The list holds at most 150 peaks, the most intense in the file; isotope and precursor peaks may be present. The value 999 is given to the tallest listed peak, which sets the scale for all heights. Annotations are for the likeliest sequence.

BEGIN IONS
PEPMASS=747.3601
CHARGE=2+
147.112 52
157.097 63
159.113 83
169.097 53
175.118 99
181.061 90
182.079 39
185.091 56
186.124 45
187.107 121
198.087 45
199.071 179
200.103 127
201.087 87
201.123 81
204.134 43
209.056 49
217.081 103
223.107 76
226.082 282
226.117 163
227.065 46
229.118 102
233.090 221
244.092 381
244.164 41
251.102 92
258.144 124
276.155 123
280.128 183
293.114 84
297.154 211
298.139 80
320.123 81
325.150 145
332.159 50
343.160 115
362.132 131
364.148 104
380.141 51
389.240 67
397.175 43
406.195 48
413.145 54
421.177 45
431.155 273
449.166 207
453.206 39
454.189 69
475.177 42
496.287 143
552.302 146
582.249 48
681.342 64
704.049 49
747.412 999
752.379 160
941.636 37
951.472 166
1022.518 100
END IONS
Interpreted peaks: 147.11 y1 +K | 276.16 y2 +E | 389.24 y3 +I | 552.30 y4 +Y | 681.34 y5 +E | 752.38 y6 +A | 951.47 y8 +AQ | 1022.52 y9 +A | 244.09 b2 +EN | 343.16 b3 +V | 258.14 y2-H2O | 226.08 b2-H2O | 227.07 b2-NH3 | 325.15 b3-H2O | 454.19 b4-H2O | 364.15 internal AEY | 406.20 internal EYI
Top hit: ENVEAAQAEYIEK (high, 99%)
PTMs: none
Chemical formula: C64H100N16O25
Calculated monoisotopic mass: 1492.7046 Da
Precursor mass error: +0.7 ppm
Bonds covered: 10 of 12
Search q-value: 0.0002
Protein match: Propionyl-CoA carboxylase beta chain, mitochondrial (PCCB, P05166)
Residues: 477-489
Neutral mass: 1492.706 Da

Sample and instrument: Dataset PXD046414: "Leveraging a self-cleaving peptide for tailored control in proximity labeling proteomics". Species of origin: Homo sapiens. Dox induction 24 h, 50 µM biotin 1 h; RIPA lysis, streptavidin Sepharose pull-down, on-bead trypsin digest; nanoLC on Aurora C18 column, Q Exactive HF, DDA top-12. Sample conditions: material: cells; extract: streptavidin pull-down of biotinylated proteins. Proteins were proteolysed with trypsin. Instrument = Q Exactive HF. These are deconvoluted peaks, so an ion of higher charge, the precursor included, can appear at its 1+ m/z.